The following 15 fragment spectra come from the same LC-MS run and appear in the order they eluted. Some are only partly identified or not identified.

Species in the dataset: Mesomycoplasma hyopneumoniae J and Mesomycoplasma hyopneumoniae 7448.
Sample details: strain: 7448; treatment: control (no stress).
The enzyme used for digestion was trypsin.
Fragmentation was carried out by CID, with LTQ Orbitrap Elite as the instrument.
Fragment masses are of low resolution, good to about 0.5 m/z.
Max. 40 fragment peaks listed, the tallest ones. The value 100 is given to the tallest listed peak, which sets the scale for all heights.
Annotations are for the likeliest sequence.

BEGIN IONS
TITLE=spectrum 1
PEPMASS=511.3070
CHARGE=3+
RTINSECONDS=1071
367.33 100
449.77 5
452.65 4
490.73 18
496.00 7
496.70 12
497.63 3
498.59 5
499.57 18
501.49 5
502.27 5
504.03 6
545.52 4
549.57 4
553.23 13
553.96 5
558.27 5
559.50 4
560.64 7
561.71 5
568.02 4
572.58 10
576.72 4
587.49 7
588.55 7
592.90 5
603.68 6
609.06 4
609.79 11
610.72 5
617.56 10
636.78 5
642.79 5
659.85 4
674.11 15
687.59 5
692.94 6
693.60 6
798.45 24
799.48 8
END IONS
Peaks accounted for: 367.33 is y6^2+; 617.56 is y11^2+; 674.11 is y12^2+ +L; 798.45 is b8; 553.23 is y10^2+ or y5-NH3; 799.48 is b8 isotope
Suggested sequence: ALLKVSADYRPGLK isolated at M+1 [0.99]
Formula: C70H119N19O19
Monoisotopic mass: 1529.8930 Da
Explained intensity: 44%
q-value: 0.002
Precursor neutral mass: 1530.899 Da (M+1 peak)

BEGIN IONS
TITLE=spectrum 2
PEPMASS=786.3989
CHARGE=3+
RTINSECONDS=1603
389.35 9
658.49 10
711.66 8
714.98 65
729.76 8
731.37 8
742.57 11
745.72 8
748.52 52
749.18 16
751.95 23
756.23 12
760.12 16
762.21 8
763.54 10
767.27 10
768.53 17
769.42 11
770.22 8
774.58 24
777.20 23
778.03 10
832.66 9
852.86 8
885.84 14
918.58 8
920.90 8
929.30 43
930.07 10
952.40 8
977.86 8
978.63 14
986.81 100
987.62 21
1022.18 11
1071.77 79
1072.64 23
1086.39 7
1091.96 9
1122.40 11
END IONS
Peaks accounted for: 777.20 is y6; 389.35 is y6^2+; 885.84 is y14^2+; 929.30 is y15^2+ +S; 986.81 is y16^2+ +D; 658.49 is y16^3+; 1071.77 is y18^2+ +GI; 714.98 is y18^3+; 1122.40 is y19^2+ +T; 952.40 is b9; 1091.96 is b19^2+; 977.86 is y16-H2O^2+; 778.03 is y6 isotope
Suggested sequence: LTGIDSSN[Deamidated]YEKELEYPVSRR [0.80]; or LTGIDSSNYEKELEYPVSRR isolated at M+1 [0.10]
Precursor neutral mass: 2356.175 Da

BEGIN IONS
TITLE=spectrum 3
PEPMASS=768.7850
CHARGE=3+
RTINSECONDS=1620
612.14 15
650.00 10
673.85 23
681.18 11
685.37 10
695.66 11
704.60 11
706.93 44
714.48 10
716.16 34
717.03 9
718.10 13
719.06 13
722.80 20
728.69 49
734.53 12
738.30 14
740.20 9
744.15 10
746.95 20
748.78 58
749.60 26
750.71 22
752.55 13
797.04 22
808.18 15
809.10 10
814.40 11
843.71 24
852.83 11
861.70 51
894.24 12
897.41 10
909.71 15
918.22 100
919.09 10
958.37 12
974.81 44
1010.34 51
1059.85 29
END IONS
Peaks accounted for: 685.37 is y6; 814.40 is y7 +E; 612.14 is y11^2+; 797.04 is y14^2+ +NQK; 861.70 is y15^2+ +E; 918.22 is y16^2+ +I; 974.81 is y17^2+ +I; 1010.34 is y18^2+ +A; 1059.85 is y19^2+ +V; 706.93 is y19^3+
Suggested sequence: SVVAIIENQKPVVLENPNGKR [0.99]
Formula: C101H174N30O31
Monoisotopic mass: 2303.2961 Da
Explained intensity: 42%
Precursor neutral mass: 2303.333 Da

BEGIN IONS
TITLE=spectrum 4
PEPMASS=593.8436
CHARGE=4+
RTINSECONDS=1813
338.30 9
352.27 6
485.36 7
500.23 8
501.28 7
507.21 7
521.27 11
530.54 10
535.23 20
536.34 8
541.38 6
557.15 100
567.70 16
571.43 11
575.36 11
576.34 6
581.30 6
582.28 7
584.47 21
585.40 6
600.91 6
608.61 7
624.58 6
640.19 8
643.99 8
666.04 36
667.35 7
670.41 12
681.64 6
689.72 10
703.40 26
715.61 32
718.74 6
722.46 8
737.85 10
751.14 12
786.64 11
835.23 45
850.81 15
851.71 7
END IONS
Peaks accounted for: 584.47 is y11^2+; 666.04 is y12^2+ +Y; 722.46 is y13^2+ +I; 751.14 is y14^2+ +G; 786.64 is y15^2+ +A; 835.23 is y16^2+ +P; 557.15 is y16^3+; 703.40 is b6; 352.27 is b6^2+; 521.27 is b10^2+; 667.35 is b12^2+ +YE; 850.81 is b16^2+; 575.36 is y11-H2O^2+
Suggested sequence: AFKQEVPAGIYEVPIGKANVIK isolated at M+1 [0.90]
Formula: C111H179N27O30
Monoisotopic mass: 2370.3311 Da
Explained intensity: 55%
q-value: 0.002
Precursor neutral mass: 2371.345 Da (M+1 peak)

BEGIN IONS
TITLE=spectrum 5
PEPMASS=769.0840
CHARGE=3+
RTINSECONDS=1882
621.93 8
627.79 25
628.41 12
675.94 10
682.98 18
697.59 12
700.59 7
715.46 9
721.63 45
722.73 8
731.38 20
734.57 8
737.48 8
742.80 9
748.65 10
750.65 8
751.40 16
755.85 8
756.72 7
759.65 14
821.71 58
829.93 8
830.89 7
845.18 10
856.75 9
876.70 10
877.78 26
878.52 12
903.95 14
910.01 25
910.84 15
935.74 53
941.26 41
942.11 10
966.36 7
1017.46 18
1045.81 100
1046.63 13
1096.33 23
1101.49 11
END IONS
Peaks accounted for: 721.63 is y13^2+; 821.71 is y15^2+ +TV; 935.74 is y17^2+ +DI; 1017.46 is y18^2+ +Y; 1045.81 is y19^2+ +G; 697.59 is y19^3+; 1096.33 is y20^2+ +T; 731.38 is y20^3+; 715.46 is y6-NH3
Suggested sequence: LTGYDITVPLAKGENFHSITK isolated at M+1 [0.70]; or LTGYDITVPLAKGEN[Deamidated]FHSITK [0.20]
Precursor neutral mass: 2304.230 Da (M+1 peak)

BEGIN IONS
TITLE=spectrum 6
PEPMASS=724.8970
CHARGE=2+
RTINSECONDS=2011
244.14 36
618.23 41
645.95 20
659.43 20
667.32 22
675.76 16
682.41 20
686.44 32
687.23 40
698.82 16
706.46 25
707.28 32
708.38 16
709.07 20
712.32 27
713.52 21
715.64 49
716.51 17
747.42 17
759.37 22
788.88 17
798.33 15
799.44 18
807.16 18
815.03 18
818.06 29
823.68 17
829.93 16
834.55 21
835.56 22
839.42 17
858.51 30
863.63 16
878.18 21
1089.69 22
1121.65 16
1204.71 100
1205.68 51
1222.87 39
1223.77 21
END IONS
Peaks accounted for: 244.14 is y2 +PK; 686.44 is y6; 1222.87 is y10; 863.63 is b7; 1089.69 is b9 +IL; 1204.71 is b10 +D; 799.44 is y7-H2O; 715.64 is prec-H2O^2+; 1205.68 is b10 isotope; 1223.77 is y10 isotope
Suggested sequence: PKYEIMTILDPK isolated at M+1 [0.99]
Formula: C67H110N14O19S
Monoisotopic mass: 1446.7792 Da
Explained intensity: 37%
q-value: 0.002
Precursor neutral mass: 1447.779 Da (M+1 peak)

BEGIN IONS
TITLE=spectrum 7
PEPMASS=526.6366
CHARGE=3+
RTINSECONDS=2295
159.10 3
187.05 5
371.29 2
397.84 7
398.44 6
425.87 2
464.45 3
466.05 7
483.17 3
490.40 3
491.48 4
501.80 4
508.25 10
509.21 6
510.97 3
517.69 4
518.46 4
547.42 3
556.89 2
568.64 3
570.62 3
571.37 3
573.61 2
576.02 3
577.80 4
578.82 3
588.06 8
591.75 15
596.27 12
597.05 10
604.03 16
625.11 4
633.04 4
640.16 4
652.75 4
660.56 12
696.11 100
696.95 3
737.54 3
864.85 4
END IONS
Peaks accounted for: 425.87 is y7^2+; 547.42 is y9^2+ +DK; 604.03 is y10^2+ +I; 660.56 is y11^2+ +I; 696.11 is y12^2+ +A; 187.05 is b2 +SV; 371.29 is b4 +AI; 159.10 is a2
Suggested sequence: SVAIIDKIYQDAIK isolated at M+1 [0.90]
Formula: C72H121N17O22
Monoisotopic mass: 1575.8872 Da
Explained intensity: 48%
Precursor neutral mass: 1576.888 Da (M+1 peak)

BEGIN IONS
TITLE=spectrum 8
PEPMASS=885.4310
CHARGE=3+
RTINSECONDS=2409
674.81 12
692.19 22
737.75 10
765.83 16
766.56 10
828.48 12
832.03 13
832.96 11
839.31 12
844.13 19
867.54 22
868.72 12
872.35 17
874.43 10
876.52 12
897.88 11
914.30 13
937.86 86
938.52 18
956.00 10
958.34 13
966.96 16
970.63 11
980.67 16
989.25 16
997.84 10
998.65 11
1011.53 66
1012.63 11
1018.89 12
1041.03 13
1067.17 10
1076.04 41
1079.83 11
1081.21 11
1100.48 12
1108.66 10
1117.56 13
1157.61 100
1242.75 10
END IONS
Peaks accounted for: 937.86 is y17^2+; 1011.53 is y18^2+ +F; 1076.04 is y19^2+ +E; 1157.61 is y20^2+ +Y; 1242.75 is y22^2+ +GI; 876.52 is b16^2+; 867.54 is b16-H2O^2+; 832.03 is y15^2+ or b15-H2O^2+
Suggested sequence: GLGIYEFPDDESIDQ[Deamidated]AATVEKAER [0.60]
Precursor neutral mass: 2653.271 Da

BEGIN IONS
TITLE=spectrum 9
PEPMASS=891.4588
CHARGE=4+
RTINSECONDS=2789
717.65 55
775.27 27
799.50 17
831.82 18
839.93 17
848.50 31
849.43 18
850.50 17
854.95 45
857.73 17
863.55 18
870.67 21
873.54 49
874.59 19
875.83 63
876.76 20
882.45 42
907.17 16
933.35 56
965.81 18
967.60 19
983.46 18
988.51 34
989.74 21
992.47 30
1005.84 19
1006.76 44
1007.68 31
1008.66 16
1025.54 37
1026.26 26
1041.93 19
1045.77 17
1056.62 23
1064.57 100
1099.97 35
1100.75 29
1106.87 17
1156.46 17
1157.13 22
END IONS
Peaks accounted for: 882.45 is y8; 875.83 is y16^2+; 933.35 is y17^2+ +D; 1006.76 is y18^2+ +F; 1064.57 is y19^2+ +D; 1099.97 is y20^2+ +A; 717.65 is b14^2+; 848.50 is b16^2+ +DF; 992.47 is b19^2+ +DGD; 1056.62 is b20^2+ +Q[Deamidated]; 1025.54 is b29^3+
Suggested sequence: AIQLHPLVTAGFNADFDGDQ[Deamidated]M[Oxidation]AVHIPISPEAIR isolated at M+2 [0.65]; or AIQ[Deamidated]LHPLVTAGFNADFDGDQM[Oxidation]AVHIPISPEAIR isolated at M+2 [0.10]; or AIQLHPLVTAGFN[Deamidated]ADFDGDQM[Oxidation]AVHIPISPEAIR isolated at M+2 [0.05]; or AIQLHPLVTAGFNADFDGDQM[Oxidation]AVHIPISPEAIR isolated at M+3 [0.05]
Precursor neutral mass: 3561.806 Da (M+2 peak)

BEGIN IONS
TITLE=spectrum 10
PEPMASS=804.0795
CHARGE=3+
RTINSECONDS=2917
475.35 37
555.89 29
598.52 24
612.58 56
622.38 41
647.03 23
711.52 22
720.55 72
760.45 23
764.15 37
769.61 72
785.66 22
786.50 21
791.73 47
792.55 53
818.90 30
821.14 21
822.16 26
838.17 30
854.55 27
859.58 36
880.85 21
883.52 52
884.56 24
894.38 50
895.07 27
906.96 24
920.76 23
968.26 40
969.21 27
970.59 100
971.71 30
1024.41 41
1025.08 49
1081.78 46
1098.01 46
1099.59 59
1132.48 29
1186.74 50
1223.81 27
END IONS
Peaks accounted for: 475.35 is y4; 622.38 is y5 +F; 769.61 is y6 +F; 883.52 is y7 +N; 970.59 is y8 +S; 1099.59 is y9 +E; 1186.74 is y10 +S; 838.17 is y14^2+; 1098.01 is y18^2+; 555.89 is b9^2+; 1223.81 is b10 +L; 612.58 is b10^2+; 720.55 is b12^2+ +SE; 764.15 is b13^2+ +S; 821.14 is b14^2+ +N; 894.38 is b15^2+ +F; 968.26 is b16^2+ +F; 1081.78 is b18^2+ +LN; 1132.48 is b19^2+ +T; 647.03 is b11-H2O^2+; 711.52 is b12-H2O^2+; 884.56 is y7 isotope; 971.71 is y8 isotope
Suggested sequence: SKEFKDLFDLSESNFFLNTK isolated at M+1 [0.98]
Formula: C111H165N25O35
Monoisotopic mass: 2408.1900 Da
Explained intensity: 66%
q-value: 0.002
Precursor neutral mass: 2409.217 Da (M+1 peak)

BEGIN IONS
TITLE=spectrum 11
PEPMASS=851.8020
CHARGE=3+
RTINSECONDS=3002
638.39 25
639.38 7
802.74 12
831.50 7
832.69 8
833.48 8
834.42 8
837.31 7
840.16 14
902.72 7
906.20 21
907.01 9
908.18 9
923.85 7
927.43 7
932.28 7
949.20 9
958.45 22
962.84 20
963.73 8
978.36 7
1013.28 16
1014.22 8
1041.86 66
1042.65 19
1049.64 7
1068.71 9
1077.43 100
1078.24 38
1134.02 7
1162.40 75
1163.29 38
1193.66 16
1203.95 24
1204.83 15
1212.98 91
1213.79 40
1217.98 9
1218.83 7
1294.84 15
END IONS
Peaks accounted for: 638.39 is y5; 962.84 is y16^2+; 1041.86 is y18^2+ +GT; 1077.43 is y19^2+ +A; 1134.02 is y20^2+ +I; 1162.40 is y21^2+ +G; 1212.98 is y22^2+ +T; 958.45 is b18^2+; 1068.71 is y19-H2O^2+; 639.38 is y5 isotope
Suggested sequence: KTGIAGTLFLQ[Deamidated]ALESRLDNSVYR [0.50]; or KTGIAGTLFLQALESRLDNSVYR isolated at M+1 [0.20]; or KTGIAGTLFLQALESRLDN[Deamidated]SVYR [0.05]
Precursor neutral mass: 2552.384 Da

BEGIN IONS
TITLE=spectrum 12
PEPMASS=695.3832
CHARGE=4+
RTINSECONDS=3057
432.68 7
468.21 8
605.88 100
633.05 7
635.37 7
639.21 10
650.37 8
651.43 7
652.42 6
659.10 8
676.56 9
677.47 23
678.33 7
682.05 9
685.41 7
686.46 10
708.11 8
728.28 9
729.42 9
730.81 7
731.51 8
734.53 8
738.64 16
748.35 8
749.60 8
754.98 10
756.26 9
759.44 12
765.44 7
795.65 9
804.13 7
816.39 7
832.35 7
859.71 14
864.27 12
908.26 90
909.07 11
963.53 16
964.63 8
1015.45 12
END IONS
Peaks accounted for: 832.35 is y7; 730.81 is y13^2+; 795.65 is y14^2+ +E; 859.71 is y15^2+ +Q; 908.26 is y16^2+ +P; 605.88 is y16^3+; 1015.45 is y18^2+ +DV; 650.37 is b6; 749.60 is b7 +V; 864.27 is b8 +D; 432.68 is b8^2+; 963.53 is b9 +V; 759.44 is b14-H2O^2+; 964.63 is b9 isotope
Suggested sequence: MKSFGVVDVPQEAFLAILKTNVNEK isolated at M+1 [0.80]
Precursor neutral mass: 2777.504 Da (M+1 peak)

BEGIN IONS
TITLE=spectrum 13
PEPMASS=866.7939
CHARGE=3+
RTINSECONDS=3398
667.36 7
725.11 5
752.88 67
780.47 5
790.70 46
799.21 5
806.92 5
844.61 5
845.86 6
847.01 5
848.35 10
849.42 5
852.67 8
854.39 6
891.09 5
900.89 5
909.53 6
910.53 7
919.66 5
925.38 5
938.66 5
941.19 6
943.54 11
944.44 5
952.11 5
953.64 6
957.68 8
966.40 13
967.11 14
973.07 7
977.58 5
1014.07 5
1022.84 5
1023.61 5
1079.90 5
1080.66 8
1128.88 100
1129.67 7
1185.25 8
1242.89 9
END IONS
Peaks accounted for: 667.36 is y5; 943.54 is y7 +YL; 725.11 is y11^2+; 967.11 is y15^2+; 1080.66 is y17^2+ +NI; 1128.88 is y18^2+ +P; 790.70 is y19^3+ +L; 1242.89 is y20^2+ +D; 966.40 is b16^2+; 944.44 is y7 isotope
Suggested sequence: IDLPNINQQ[Deamidated]IFKTEYLPFFEK [0.35]; or IDLPNINQ[Deamidated]QIFKTEYLPFFEK [0.25]; or IDLPNIN[Deamidated]QQIFKTEYLPFFEK [0.25]; or IDLPNINQQIFKTEYLPFFEK isolated at M+1 [0.05]
Precursor neutral mass: 2597.360 Da

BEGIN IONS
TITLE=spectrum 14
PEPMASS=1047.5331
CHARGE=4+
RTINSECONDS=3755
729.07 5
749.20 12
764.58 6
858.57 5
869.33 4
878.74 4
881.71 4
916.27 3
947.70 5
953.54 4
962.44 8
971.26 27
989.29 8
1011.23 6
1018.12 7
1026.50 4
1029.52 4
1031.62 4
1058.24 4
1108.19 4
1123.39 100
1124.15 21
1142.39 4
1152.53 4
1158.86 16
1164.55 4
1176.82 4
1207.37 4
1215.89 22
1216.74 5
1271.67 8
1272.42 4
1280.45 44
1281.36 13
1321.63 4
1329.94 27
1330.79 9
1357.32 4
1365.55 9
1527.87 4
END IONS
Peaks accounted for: 1123.39 is y19^2+; 1158.86 is y20^2+ +A; 1280.45 is y22^2+ +EN; 1329.94 is y23^2+ +V; 1365.55 is y24^2+ +A; 858.57 is b8; 729.07 is b13^2+; 1527.87 is b14 +A; 764.58 is b14^2+; 971.26 is b18^2+; 962.44 is b18-NH3^2+ or b18-H2O^2+; 1215.89 is y21^2+ or b23-H2O^2+
Suggested sequence: SKLEADTIDQLNQAVENAPLGLQSFYLDTERFGVFQ[Deamidated]K isolated at M+1 [0.50]; or SKLEADTIDQ[Deamidated]LNQAVENAPLGLQSFYLDTERFGVFQK isolated at M+1 [0.10]; or SKLEADTIDQLNQAVEN[Deamidated]APLGLQ[Deamidated]SFYLDTERFGVFQK [0.05]; or SKLEADTIDQLNQAVEN[Deamidated]APLGLQSFYLDTERFGVFQ[Deamidated]K [0.05]
Precursor neutral mass: 4186.103 Da (M+1 peak)

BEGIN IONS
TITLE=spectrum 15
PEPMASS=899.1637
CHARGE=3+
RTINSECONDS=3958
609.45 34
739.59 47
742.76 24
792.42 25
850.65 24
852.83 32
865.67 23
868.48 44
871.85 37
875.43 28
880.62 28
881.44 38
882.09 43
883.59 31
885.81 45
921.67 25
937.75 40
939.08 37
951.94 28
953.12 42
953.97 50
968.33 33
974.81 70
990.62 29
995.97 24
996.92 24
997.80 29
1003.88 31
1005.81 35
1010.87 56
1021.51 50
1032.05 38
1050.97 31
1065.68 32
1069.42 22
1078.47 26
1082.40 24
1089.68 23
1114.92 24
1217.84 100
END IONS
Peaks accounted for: no assignments
Suggested sequence: no reliable match
Precursor neutral mass: 2694.469 Da